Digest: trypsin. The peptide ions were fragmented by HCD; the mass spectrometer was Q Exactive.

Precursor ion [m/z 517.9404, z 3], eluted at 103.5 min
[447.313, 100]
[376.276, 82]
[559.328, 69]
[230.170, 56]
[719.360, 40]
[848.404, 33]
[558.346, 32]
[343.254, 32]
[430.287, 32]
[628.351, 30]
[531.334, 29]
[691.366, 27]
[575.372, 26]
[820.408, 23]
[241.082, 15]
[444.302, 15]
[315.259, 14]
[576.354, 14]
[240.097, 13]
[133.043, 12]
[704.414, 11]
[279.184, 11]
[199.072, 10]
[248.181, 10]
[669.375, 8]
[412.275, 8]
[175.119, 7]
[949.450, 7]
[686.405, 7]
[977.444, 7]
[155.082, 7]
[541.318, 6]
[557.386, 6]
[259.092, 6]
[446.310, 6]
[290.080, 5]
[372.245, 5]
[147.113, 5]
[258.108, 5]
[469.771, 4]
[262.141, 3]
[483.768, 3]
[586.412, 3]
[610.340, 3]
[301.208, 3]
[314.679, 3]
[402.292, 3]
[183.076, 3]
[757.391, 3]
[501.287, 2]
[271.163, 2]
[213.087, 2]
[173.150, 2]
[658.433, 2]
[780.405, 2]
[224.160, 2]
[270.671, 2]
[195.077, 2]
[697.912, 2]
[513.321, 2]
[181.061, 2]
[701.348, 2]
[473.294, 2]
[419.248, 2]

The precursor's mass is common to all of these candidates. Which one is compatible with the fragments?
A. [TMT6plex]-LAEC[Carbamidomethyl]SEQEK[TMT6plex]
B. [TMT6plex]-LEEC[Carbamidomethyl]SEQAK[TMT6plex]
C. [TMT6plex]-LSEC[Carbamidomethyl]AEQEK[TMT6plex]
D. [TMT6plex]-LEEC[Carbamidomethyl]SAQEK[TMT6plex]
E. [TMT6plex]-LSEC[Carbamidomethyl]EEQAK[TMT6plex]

Final answer: E, [TMT6plex]-LSEC[Carbamidomethyl]EEQAK[TMT6plex].

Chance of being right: 99%
Annotated peaks:
447.313: y2
376.276: y1
559.328: b3
230.170: intact tag
719.360: b4
848.404: b5
558.346: y3-NH3
343.254: b1
430.287: b2
531.334: a3
691.366: a4
575.372: y3
820.408: a5
241.082: internal EE-H2O
315.259: a1
240.097: internal EQ-H2O
133.043: imm C(cam)
704.414: y4
412.275: b2-H2O
949.450: a6
686.405: y4-H2O
977.444: b6
541.318: b3-H2O
259.092: internal EE
290.080: internal EC[Carbamidomethyl]
258.108: internal EQ
402.292: a2
224.160: y2++
701.348: b4-H2O